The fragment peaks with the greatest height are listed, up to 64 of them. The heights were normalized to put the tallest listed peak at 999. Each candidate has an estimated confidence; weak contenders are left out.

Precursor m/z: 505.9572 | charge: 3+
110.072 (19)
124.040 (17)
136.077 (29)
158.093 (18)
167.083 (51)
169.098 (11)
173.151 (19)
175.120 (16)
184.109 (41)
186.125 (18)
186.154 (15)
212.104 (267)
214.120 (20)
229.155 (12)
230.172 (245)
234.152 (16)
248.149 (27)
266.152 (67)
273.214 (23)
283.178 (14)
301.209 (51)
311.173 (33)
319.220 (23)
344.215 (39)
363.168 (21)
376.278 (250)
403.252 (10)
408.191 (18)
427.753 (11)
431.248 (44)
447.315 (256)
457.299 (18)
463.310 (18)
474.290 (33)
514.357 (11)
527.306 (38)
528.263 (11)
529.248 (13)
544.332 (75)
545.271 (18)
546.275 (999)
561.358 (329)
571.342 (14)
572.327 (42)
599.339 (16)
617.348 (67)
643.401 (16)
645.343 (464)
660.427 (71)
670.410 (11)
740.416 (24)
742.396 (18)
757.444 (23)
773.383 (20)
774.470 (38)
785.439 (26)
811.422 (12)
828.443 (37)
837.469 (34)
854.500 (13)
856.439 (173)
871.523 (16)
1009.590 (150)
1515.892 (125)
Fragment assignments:
184.109 internal PN-CO
186.125 internal NV-CO
212.104 internal PN
214.120 internal NV
230.172 cleaved tag
311.173 internal VPN
344.215 b1
376.278 y1
403.252 a2
427.753 y6-NH3++
431.248 b2
447.315 y2
528.263 b3-H2O
529.248 b3-NH3
544.332 y3-NH3
546.275 b3
561.358 y3
617.348 a4
643.401 y4-NH3
645.343 b4
660.427 y4
742.396 b5
757.444 y5-NH3
774.470 y5
828.443 a6
854.500 y6-NH3
856.439 b6
871.523 y6
Candidates:
* [+229.1629]-NSDVPNVNAK[+229.1629]: 0.99
Modifications: a TMT 6/10/11-plex tag on the N-terminus and a TMT 6/10/11-plex tag on K10 | Molecular formula: C59[13C]8H112N16[15N]2O21 | Theoretical neutral mass: 1514.8459 Da | Precursor mass error: +2.6 ppm | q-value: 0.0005 | Observed mass: 1514.850 Da | Residues whose order the peaks leave open: none

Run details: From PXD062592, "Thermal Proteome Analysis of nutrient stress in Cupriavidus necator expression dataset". Organism: Cupriavidus necator H16. Sample conditions: strain: H16; material: cells. Proteins were digested with trypsin. Measured on Q Exactive. These are deconvoluted peaks, so an ion of higher charge, the precursor included, can appear at its 1+ m/z.